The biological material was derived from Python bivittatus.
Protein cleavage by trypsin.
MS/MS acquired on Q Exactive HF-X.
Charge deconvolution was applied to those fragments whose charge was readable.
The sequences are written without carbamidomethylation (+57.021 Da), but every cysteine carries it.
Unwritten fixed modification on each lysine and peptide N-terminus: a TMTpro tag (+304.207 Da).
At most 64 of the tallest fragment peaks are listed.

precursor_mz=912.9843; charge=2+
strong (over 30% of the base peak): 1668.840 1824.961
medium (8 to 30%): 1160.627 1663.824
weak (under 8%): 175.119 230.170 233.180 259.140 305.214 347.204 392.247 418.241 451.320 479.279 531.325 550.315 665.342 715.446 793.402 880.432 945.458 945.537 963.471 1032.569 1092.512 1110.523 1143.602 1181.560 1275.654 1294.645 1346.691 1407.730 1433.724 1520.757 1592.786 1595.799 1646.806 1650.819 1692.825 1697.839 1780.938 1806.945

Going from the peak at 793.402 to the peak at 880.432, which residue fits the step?
The residue matching the gap of 87.030 is serine (S), residue mass 87.032.

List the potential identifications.
SSADQSTEALIAATR
Chance of being right: 0.99

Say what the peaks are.
1824.96 (p); 1160.63 (y11); 665.34 (b4); 1181.56 (b9); 715.45 (y7); 392.25 (b1); 1433.72 (y14); 175.12 (y1); 1092.51 (b8-18); 1294.65 (b10); 1110.52 (b8); 418.24 (y4); 305.21 (tag ion); 1032.57 (y10); 1275.65 (y12); 793.40 (b5); 1143.60 (y11-17); 1346.69 (y13); 963.47 (b7-18); 479.28 (b2); 1407.73 (b11); 945.54 (y9); 550.32 (b3); 347.20 (y3); 880.43 (b6); 531.33 (y5); 259.14 (y2-17)

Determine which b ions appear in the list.
b1, b2, b3, b4, b5, b6, b8, b9, b10 and b11.

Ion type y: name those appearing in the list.
y1, y3, y4, y5, y7, y9, y10, y11, y12, y13 and y14.

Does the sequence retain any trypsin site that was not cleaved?
No missed sites.